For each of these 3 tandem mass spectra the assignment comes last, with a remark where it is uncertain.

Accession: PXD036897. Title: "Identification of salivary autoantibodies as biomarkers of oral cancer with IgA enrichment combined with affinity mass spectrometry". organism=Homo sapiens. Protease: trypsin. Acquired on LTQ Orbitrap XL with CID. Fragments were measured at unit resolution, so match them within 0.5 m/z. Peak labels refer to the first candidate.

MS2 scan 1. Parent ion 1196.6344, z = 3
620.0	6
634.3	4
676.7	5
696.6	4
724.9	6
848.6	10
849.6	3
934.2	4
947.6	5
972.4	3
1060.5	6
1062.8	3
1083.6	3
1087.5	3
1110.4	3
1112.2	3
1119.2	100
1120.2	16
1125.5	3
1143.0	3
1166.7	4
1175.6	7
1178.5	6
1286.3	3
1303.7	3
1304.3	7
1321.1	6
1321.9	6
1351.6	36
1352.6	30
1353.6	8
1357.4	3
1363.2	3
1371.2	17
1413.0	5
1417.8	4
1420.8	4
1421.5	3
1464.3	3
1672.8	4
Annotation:
  620.0 b(11) 2+
  634.3 y(5)
  848.6 y(7)
  849.6 y(7) 13C
  947.6 y(8)
  1060.5 y(9)
  1119.2 y(20) 2+
  1125.5 b(10)
  1166.7 y(21)-H2O 2+
  1175.6 y(21) 2+
  1303.7 y(11)
  1351.6 b(12)
  1352.6 b(12) 13C
  1371.2 b(25) 2+
  1421.5 b(26) 2+
Proposed sequence: SGNTFRPEVHLLPPPSEELALNELVTLTC[+57.0215]LAR[+14.0157]
How sure: 35%

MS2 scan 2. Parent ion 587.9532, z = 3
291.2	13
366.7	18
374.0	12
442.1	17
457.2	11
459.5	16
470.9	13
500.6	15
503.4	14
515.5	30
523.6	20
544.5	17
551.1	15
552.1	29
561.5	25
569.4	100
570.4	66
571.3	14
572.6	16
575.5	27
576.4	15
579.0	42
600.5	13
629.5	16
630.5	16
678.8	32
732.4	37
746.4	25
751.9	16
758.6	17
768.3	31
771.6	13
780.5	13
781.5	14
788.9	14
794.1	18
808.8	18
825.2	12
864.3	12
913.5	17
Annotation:
  459.5 b(10) 2+
  746.4 y(5)
  781.5 y(14) 2+
  825.2 y(15) 2+
Proposed sequence: LSSVTAADTAVYYC[+71.0371]AR
How sure: 25%

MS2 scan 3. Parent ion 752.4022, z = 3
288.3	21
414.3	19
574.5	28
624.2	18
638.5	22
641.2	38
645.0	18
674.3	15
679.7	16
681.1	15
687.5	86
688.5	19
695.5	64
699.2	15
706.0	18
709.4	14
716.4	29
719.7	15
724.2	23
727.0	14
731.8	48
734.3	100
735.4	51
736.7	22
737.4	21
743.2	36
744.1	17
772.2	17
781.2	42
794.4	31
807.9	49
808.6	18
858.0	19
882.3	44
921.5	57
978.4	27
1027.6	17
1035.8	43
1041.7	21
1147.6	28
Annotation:
  288.3 y(2)
  414.3 b(4)
  574.5 y(9) 2+
  624.2 b(6)-NH3
  641.2 b(6)
  687.5 y(11) 2+
  695.5 y(5)
  731.8 b(13) 2+
  737.4 b(7)-NH3
  781.2 b(14) 2+
  794.4 y(6)
  807.9 y(13) 2+
  858.0 y(14) 2+
  882.3 b(8)
  921.5 y(15) 2+
  978.4 y(16) 2+
  1035.8 y(17) 2+
  1147.6 y(9)
Proposed sequence: NADLQVLKPEPE[+14.0157]LVYEDLR
How sure: 85%
Elemental formula: C101H163N25O33; Calculated mass: 2254.1845 Da; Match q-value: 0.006; Order not fixed by the main ion series: N1-A2, L7-K8, P9-E10, P11-L13, Y15-D17, L18-R19